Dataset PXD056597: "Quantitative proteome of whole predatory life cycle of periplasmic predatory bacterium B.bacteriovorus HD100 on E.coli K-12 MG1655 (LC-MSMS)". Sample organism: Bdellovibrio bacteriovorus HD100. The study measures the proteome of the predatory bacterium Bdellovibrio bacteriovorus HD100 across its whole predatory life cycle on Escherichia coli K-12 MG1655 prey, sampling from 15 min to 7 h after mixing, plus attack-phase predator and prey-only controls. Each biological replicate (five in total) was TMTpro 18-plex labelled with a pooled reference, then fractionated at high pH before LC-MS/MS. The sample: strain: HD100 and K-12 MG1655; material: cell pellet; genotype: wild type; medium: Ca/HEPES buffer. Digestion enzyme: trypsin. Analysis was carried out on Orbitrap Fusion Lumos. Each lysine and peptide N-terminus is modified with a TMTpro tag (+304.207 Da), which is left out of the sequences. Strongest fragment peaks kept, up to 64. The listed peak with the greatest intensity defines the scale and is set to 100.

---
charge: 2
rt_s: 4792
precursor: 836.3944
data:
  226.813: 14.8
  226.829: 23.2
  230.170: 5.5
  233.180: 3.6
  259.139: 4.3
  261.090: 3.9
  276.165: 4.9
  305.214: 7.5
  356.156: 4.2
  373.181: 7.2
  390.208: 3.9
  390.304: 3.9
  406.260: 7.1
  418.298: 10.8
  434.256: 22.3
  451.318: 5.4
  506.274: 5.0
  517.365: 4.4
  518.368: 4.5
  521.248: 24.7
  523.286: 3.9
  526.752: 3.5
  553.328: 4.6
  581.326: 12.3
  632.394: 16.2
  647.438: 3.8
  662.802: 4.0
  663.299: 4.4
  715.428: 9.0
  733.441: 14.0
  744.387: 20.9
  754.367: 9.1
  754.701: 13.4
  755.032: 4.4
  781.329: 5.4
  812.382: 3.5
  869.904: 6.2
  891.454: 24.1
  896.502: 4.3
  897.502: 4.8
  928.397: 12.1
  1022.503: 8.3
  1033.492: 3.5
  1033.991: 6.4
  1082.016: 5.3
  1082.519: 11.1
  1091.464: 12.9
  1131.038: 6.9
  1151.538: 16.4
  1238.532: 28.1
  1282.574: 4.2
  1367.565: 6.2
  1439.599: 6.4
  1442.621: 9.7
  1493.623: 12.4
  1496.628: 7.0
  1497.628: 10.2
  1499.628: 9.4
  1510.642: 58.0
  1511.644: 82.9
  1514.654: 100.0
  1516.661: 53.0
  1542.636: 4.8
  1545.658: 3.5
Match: EFYFMEMNTR - confident, 99%
Mods: only the fixed ones
Monoisotopic mass: 1670.7757 Da
Matched intensity: 28%
Bond coverage: 8 of 9
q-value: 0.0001
Taxon: Bdellovibrio bacteriovorus
Precursor neutral mass: 1670.774 Da
Peak annotations: 259.139 y2-NH3; 276.165 y2; 305.214 intact tag; 373.181 y3-NH3; 390.208 y3; 406.260 a1; 434.256 b1; 521.248 y4; 553.328 a2; 581.326 b2; 744.387 b3; 781.329 y6; 891.454 b4; 928.397 y7; 1022.503 b5; 1091.464 y8; 1151.538 b6; 1238.532 y9; 1282.574 b7
Probably co-isolated: LVDTYPSPPTQVNWLGTDESGRDVMTR (4+), giving 506.274 y4; 517.365 b2; 632.394 b3; 733.441 b4; 896.502 b5